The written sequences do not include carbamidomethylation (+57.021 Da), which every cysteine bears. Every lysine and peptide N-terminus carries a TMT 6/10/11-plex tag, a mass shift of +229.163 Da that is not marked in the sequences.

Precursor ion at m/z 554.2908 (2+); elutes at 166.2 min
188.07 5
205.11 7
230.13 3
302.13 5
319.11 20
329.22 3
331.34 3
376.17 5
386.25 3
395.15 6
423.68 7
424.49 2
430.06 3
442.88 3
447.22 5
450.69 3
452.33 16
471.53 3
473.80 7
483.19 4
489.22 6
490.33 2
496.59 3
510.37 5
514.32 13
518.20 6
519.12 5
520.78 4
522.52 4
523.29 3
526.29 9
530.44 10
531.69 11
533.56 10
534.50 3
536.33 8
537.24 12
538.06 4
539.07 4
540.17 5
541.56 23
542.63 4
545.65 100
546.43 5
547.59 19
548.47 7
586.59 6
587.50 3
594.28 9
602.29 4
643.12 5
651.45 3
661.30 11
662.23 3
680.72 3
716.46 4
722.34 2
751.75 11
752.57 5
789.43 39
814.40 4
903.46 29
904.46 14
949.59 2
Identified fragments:
  205.11 y1 +W
  319.11 y2 +N
  447.22 y3 +Q
  594.28 y4 +F
  722.34 y5 +Q
  386.25 b2 +GV
  514.32 b3 +Q
  661.30 b4 +F
  789.43 b5 +Q
  903.46 b6 +N
  302.13 y2-NH3
  545.65 precursor-H2O++
  662.23 b4 13C
  904.46 b6 13C
Candidate: GVQFQNW (almost certain)
Calculated mass: 1106.5712 Da; Error: -3.7 ppm; Intensity explained: 47%; Backbone bonds with an ion: 5 of 6; From protein: L-gulonolactone oxidase (Gulo, P10867); Residues: 7-13; Taxon: Rattus norvegicus

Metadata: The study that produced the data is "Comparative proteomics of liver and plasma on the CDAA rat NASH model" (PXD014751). Species: Rattus norvegicus. Rats were fed a choline-deficient L-amino acid-defined (CDAA) diet with cholesterol to induce NASH or a choline-supplemented (CSAA) control diet, and liver and plasma were profiled by TMT proteomics at 12 weeks to find fibrosis-predictive plasma biomarkers. Healthy and diseased animals were distributed equally across TMT plexes, and the results were integrated with liver RNA-Seq and histology. Recorded for this sample: strain: Han Wistar (RjHan:WI); time: 12 weeks on diet; diet: CDAA and CSAA animals mixed in one TMT plex. Enzyme: trypsin. Data were collected with CID fragmentation on Orbitrap Fusion Lumos. Fragment masses are of low resolution, good to about 0.5 m/z.